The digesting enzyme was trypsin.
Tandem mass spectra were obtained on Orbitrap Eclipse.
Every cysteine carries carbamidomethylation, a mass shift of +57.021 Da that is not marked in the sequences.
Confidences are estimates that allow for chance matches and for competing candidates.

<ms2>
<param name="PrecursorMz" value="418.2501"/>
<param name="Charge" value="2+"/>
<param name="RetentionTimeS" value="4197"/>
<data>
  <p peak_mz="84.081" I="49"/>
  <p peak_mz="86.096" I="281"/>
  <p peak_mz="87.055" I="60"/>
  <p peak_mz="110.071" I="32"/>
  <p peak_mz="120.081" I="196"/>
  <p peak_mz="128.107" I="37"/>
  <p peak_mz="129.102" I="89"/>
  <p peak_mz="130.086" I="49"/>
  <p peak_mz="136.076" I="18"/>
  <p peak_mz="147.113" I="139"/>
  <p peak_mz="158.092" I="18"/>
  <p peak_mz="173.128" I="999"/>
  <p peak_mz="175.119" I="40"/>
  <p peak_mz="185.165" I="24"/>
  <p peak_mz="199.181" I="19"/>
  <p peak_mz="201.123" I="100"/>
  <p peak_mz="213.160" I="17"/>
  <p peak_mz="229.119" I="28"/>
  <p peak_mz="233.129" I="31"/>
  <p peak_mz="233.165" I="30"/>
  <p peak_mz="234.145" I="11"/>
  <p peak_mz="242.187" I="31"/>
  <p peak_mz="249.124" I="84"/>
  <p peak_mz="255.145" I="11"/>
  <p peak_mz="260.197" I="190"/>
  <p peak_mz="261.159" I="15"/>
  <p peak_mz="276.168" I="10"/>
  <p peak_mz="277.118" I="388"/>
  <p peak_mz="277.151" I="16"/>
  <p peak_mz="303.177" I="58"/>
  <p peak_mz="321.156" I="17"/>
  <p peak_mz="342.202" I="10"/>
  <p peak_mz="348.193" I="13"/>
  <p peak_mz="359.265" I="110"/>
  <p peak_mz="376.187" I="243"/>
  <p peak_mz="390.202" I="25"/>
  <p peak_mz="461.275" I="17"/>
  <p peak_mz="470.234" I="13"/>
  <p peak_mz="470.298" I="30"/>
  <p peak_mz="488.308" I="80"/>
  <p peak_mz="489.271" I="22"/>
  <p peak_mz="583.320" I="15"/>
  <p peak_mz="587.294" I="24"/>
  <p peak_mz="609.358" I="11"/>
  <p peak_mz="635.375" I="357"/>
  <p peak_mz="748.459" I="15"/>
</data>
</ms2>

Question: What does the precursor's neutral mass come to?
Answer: First m/z − 1.00728, then × 2: 834.486 Da.

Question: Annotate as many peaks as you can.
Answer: 84.081 = immonium K-NH3, 86.096 = immonium L/I, 120.081 = immonium F, 129.102 = y1-H2O+, 130.086 = y1-NH3+, 147.113 = y1+, 173.128 = a2+, 185.165 = VL-CO internal, 201.123 = b2+, 213.160 = VL internal, 229.119 = EV internal, 233.165 = LF-CO internal, 242.187 = y2-H2O+, 249.124 = FE-CO internal, 260.197 = y2+, 261.159 = LF internal, 277.118 = FE internal, 342.202 = EVL internal, 348.193 = b3+, 359.265 = y3+, 376.187 = FEV internal, 390.202 = LFE internal, 470.298 = y4-H2O+, 488.308 = y4+, 489.271 = LFEV internal, 635.375 = y5+, 748.459 = y6+

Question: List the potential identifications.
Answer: SLFEVLK (prob. 0.99)

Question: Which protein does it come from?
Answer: Pyrophosphate--fructose 6-phosphate 1-phosphotransferase (PFKII, A0A125YKV6), residues 1203 to 1209.

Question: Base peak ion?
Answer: That peak, m/z 173.128, is a2+: the first 2 residues (SL), charge 1+, minus CO.

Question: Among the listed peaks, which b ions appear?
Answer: b2 and b3.